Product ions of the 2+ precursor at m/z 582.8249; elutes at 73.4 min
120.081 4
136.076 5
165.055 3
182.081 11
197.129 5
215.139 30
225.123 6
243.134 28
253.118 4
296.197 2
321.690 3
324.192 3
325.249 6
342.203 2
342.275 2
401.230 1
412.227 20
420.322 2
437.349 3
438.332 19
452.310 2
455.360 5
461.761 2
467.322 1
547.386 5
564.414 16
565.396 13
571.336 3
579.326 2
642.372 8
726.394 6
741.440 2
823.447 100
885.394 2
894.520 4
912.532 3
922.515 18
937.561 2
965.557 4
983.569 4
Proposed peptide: EIVPFRVAAY - 0.99
Modified residues: none | Matched intensity: 75% | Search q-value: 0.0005 | Protein match: Bifunctional 3'-phosphoadenosine 5'-phosphosulfate synthase 1 (PAPSS1, O43252) | Position in protein: 556-565 | Neutral mass: 1163.635 Da
Matched peaks: immonium F = 120.081; immonium Y = 136.076; y1 = 182.081; int. VP = 197.129; a2 = 215.139; b2-H2O = 225.123; b2 = 243.134; y2 = 253.118; b3-H2O = 324.192; b3 = 342.203; int. PFR = 401.230; y7 2+ = 412.227; y8 2+ = 461.761; int. PFRVA = 571.336; y5 = 579.326; int. PFRVAA = 642.372; y6 = 726.394; y7 = 823.447; b8-H2O = 894.520; b8 = 912.532; y8 = 922.515; b9-H2O = 965.557; b9 = 983.569

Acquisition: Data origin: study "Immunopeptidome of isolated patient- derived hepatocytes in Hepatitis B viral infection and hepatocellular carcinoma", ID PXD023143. The sample was prepared from Homo sapiens. Experimental condition: extract: HLA-I bound peptides (immunoprecipitation). No protease was added before measurement. Recorded with HCD fragmentation (instrument: Orbitrap Fusion Lumos).